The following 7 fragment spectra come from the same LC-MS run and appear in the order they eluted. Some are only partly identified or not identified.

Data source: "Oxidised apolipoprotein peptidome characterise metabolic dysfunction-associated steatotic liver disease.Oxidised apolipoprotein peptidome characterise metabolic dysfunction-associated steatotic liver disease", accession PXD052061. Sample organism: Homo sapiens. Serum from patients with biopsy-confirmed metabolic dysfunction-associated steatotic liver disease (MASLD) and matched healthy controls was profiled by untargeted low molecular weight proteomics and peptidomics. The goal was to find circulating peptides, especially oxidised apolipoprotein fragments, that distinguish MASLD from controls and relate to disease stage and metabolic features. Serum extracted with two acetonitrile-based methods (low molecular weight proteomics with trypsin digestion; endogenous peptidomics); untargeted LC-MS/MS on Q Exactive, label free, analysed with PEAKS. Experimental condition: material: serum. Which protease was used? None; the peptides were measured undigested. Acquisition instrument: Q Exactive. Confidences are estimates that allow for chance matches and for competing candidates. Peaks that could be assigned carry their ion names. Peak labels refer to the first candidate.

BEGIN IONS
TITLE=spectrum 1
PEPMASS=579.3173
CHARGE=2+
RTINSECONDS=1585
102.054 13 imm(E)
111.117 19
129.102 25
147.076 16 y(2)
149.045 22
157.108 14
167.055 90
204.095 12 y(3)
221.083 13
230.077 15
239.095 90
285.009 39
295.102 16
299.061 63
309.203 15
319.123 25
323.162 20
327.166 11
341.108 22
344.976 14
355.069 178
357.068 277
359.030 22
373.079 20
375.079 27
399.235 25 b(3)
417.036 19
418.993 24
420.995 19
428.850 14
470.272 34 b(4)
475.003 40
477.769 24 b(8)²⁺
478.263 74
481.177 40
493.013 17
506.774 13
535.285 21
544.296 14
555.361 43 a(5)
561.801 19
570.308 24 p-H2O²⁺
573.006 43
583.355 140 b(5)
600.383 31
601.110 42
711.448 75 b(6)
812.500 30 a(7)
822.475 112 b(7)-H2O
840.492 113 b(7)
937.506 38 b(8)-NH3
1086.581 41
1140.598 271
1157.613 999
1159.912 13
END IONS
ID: RLEALKENGGA
How sure: 98%
Theoretical neutral mass: 1156.6200 Da
Error: +0.0 ppm
Explained intensity: 20%
Order not shown by the fragments: R1-E3, G10-A11

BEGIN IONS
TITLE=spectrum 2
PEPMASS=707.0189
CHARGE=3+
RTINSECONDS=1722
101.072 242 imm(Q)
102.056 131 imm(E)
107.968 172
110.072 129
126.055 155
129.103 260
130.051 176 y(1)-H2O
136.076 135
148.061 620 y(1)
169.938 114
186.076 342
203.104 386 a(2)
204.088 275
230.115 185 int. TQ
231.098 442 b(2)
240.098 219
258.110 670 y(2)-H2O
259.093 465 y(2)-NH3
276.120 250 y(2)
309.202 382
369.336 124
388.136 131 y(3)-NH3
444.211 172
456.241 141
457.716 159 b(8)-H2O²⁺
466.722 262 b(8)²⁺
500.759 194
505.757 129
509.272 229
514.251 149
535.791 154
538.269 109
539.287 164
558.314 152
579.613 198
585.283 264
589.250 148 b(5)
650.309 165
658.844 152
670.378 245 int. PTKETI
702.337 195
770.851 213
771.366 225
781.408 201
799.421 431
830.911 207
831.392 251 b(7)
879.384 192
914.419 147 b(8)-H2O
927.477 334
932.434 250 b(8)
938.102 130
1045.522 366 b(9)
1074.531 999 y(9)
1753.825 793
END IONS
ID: TETQEKNTLPTKETIEQE
How sure: 90%
Theoretical neutral mass: 2118.0328 Da
Error: +1.0 ppm
Explained intensity: 46%
Order not shown by the fragments: T1-E2, T3-E5, K6-N7, P10-E16

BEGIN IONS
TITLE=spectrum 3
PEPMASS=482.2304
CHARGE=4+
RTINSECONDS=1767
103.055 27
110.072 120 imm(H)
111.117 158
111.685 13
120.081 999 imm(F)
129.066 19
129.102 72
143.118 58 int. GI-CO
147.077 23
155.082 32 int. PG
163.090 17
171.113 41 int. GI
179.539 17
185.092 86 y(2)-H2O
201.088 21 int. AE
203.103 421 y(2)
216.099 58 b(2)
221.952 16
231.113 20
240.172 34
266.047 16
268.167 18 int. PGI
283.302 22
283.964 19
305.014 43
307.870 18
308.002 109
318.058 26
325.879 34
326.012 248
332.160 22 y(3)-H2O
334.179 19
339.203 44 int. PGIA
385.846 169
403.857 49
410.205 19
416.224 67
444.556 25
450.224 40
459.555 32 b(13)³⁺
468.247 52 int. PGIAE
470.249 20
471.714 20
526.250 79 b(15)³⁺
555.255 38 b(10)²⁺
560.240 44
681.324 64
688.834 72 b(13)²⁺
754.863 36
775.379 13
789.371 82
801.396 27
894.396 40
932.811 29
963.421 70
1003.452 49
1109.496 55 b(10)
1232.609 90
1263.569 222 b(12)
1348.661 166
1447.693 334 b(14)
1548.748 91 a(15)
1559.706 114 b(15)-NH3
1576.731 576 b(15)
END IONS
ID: TNTKESSSHHPGIAEFPS
How sure: 90%
Theoretical neutral mass: 1924.8915 Da
Error: +0.5 ppm
Explained intensity: 63%
Order not shown by the fragments: T1-N2, T3-H10, P11-G12, P17-S18

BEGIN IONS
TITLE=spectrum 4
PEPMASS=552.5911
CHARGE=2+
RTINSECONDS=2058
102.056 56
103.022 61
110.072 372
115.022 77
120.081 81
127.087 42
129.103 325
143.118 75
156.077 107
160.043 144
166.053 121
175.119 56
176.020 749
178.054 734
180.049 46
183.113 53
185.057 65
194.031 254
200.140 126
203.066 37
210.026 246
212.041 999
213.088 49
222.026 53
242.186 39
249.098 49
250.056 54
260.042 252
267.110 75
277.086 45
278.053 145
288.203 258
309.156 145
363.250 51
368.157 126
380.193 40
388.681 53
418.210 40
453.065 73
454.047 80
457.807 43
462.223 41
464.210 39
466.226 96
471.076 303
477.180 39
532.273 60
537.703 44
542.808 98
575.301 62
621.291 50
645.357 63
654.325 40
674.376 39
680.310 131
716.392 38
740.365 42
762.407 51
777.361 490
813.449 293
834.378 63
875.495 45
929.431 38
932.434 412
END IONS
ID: unidentified

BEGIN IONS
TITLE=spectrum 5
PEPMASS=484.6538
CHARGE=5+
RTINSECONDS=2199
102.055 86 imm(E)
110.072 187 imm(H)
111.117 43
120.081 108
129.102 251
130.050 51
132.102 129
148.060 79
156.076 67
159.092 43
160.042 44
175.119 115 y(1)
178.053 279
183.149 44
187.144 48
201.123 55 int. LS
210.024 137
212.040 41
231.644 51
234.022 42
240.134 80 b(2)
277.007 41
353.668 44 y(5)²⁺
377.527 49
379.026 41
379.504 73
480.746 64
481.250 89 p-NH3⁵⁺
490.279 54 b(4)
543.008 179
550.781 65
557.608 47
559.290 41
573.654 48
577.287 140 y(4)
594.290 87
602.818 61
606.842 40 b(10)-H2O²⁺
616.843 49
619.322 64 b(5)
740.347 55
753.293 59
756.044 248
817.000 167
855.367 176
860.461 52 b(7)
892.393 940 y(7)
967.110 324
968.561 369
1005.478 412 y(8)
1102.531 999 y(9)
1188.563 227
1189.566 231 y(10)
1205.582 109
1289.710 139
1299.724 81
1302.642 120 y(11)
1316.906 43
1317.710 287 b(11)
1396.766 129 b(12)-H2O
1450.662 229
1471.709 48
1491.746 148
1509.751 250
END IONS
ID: (-17.03)-QKLHELQEKLSPLGEEMRDR
How sure: 99%
Theoretical neutral mass: 2418.2325 Da
Error: +0.0 ppm
Explained intensity: 45%
Order not shown by the fragments: Q1-K2, L3-H4, L6-Q7, E8-K9, G14-E15, M17-D19

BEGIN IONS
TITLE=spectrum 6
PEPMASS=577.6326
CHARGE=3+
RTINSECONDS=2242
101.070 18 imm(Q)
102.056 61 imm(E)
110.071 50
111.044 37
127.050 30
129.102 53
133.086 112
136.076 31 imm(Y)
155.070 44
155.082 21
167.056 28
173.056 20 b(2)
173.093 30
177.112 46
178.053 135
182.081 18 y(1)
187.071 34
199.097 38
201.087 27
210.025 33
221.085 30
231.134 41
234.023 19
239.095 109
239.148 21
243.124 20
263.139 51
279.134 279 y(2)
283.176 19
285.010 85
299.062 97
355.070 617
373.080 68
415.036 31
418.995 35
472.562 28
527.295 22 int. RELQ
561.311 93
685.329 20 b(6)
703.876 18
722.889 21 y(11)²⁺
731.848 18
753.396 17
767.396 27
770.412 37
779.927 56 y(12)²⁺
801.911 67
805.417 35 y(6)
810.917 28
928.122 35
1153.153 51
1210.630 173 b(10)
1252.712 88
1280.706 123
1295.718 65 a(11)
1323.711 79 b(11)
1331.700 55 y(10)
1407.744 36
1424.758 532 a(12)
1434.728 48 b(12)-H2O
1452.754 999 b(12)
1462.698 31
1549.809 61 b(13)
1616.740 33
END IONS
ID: GDNLRELQQRLEPY
How sure: 99%
Theoretical neutral mass: 1729.8747 Da
Error: +0.7 ppm
Explained intensity: 49%
Order not shown by the fragments: G1-D2, R5-E6, L7-Q8, Q9-R10

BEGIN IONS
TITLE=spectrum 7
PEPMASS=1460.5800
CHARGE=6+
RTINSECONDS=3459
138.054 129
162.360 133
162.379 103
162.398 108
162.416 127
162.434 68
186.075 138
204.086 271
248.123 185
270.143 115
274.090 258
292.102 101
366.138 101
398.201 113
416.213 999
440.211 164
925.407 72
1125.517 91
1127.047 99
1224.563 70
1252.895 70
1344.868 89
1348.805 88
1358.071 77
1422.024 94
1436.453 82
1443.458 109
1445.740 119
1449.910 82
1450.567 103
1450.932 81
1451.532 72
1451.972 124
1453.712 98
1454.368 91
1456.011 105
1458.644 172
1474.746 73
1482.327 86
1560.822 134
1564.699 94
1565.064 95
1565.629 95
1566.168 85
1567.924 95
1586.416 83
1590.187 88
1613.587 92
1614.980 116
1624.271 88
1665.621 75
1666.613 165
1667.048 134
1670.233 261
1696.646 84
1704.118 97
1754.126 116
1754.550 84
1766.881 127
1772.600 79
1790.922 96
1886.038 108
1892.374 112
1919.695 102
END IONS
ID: not identified